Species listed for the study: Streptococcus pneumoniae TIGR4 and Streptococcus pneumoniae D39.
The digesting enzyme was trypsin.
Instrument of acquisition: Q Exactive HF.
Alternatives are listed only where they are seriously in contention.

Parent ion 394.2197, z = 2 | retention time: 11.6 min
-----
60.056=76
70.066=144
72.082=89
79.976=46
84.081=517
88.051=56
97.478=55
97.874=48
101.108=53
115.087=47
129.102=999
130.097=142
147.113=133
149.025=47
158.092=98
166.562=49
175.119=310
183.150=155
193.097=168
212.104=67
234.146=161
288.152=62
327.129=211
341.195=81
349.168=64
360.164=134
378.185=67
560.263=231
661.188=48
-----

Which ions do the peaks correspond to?
y1 +K = 147.113; y2 +S = 234.146; y3 +D = 349.168; y5 +PN = 560.263; y1-H2O = 129.102; a1 = 101.108; internal PND = 327.129; immonium P = 70.066; immonium V = 72.082; immonium K-NH3 = 84.081

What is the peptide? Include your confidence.
KVPNDSK (99%)

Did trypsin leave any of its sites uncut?
The number of missed sites is 1: after K1.